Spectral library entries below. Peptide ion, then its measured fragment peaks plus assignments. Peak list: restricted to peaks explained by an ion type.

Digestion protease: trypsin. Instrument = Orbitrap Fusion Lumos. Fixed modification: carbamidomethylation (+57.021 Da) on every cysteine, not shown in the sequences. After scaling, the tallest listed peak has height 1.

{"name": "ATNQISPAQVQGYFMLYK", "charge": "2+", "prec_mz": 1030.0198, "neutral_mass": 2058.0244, "mzs": [101.070,120.080,129.102,130.086,136.075,145.097,147.112,155.081,169.097,173.092,185.091,198.086,200.101,216.098,228.133,242.149,243.108,269.125,279.115,287.132,297.155,310.173,344.156,356.193,384.188,392.201,397.182,398.168,415.193,423.260,448.219,499.202,500.283,511.256,524.278,528.275,554.300,598.286,701.368,864.438,921.454,1032.480,1049.508,1148.576,1259.623,1276.644,1347.691,1444.724,1531.768], "intensities": [0.08,0.07,0.09,0.05,0.10,0.08,0.16,0.11,0.06,0.12,0.05,0.05,0.06,0.06,0.08,0.05,1.00,0.21,0.07,0.23,0.51,0.49,0.23,0.21,0.18,0.09,0.11,0.13,0.72,0.24,0.07,0.14,0.10,0.10,0.22,0.19,0.18,0.06,0.39,0.16,0.60,0.28,0.38,0.28,0.08,0.05,0.05,0.84,0.31], "ann": ["imm. Q","imm. F","y1-H2O","y1-NH3","imm. Y","a2","y1","b2-H2O","internal PA","b2","internal SP","internal TN-H2O","internal AQ","internal TN","internal QV","internal QI","internal NQ","b3-H2O","internal FM","b3","internal PAQ","y2","internal TNQ","internal NQI","internal SPAQ","internal FML","b4-H2O","b4-NH3","b4","y3","internal VQGY","internal GYFM","a5","b5-NH3","internal PAQVQ","b5","y4","b6-NH3","y5","y6","y7","y8-NH3","y8","y9","y10-NH3","y10","y11","y12","y13"]}
Reliability: 0.99

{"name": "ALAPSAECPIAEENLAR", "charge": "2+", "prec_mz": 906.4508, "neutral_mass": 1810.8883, "mzs": [133.043,141.102,157.097,157.133,159.076,167.081,169.097,175.119,183.149,185.092,185.128,201.087,211.144,238.118,246.156,256.129,256.165,282.181,288.117,290.080,327.166,339.167,357.178,359.240,361.116,371.174,385.171,411.223,422.242,428.213,448.149,473.287,545.201,586.792,602.324,654.312,731.368,802.404,915.486,994.531,995.514,1012.540,1155.541,1172.570,1301.612,1372.652,1441.672,1459.684,1538.729,1556.733], "intensities": [0.02,0.02,0.05,0.14,0.02,0.05,0.02,0.06,0.02,0.08,0.18,0.02,0.02,0.12,0.03,0.12,0.04,0.01,0.02,0.04,0.03,0.02,0.05,0.02,0.03,0.02,0.14,0.01,0.01,0.01,0.02,0.07,0.08,0.02,0.09,0.01,0.12,0.23,0.07,0.01,0.03,1.00,0.04,0.44,0.24,0.13,0.02,0.14,0.01,0.36], "ann": ["imm. C(cam)","internal AP-CO","internal PS-CO","a2","internal SA","internal PS-H2O","internal AP","y1","internal PI-CO","internal PS","b2","internal AE","internal PI","internal APS-H2O","y2","internal APS","b3","internal LAP","internal SAE","internal EC","internal APSA","internal ENL-H2O","internal ENL","y3","internal AEC","internal CPI","internal PSAE","internal PIAE","b5-H2O","internal ENLA","internal SAEC","y4","internal PSAEC","y10^2","y5","internal PIAEEN","y6","y7","y8","y9-H2O","y9-NH3","y9","y10-NH3","y10","y11","y12","y13-H2O","y13","y14-H2O","y14"]}
Reliability: 0.99